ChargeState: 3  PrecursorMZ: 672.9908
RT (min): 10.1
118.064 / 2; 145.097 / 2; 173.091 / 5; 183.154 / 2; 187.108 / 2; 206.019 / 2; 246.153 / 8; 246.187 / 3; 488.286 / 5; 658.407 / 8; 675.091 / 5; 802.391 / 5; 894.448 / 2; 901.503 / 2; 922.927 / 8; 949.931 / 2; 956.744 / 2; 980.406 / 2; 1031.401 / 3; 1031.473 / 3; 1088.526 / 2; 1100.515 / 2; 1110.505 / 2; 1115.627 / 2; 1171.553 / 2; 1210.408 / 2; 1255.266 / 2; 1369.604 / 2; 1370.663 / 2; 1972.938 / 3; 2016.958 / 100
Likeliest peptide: TADDERKGINDGAADIEAR - 90%
Modified residues: none
Calculated mass: 2015.9508 Da
Error: -0.1 ppm
Matched intensity: 21%
Peak identities:
118.064 / 2 ?; 145.097 / 2 a2; 173.091 / 5 b2; 183.154 / 2 ?; 187.108 / 2 ?; 206.019 / 2 ?; 246.153 / 8 y2; 246.187 / 3 ?; 488.286 / 5 y4; 658.407 / 8 ?; 675.091 / 5 ?; 802.391 / 5 y8; 894.448 / 2 ?; 901.503 / 2 ?; 922.927 / 8 y17++; 949.931 / 2 y18-NH3++; 956.744 / 2 ?; 980.406 / 2 ?; 1031.401 / 3 ?; 1031.473 / 3 y10; 1088.526 / 2 ?; 1100.515 / 2 b10; 1110.505 / 2 ?; 1115.627 / 2 ?; 1171.553 / 2 ?; 1210.408 / 2 ?; 1255.266 / 2 ?; 1369.604 / 2 ?; 1370.663 / 2 ?; 1972.938 / 3 ?; 2016.958 / 100 ?

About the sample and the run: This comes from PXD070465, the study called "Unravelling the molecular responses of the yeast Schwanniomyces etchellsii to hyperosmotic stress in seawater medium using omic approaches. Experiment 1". Experimental condition: organism: Schwanniomyces etchellsii; strain: CECT 11406; material: yeast cells. Enzymatic digestion was performed using trypsin. Tandem mass spectra were obtained on TripleTOF 6600+.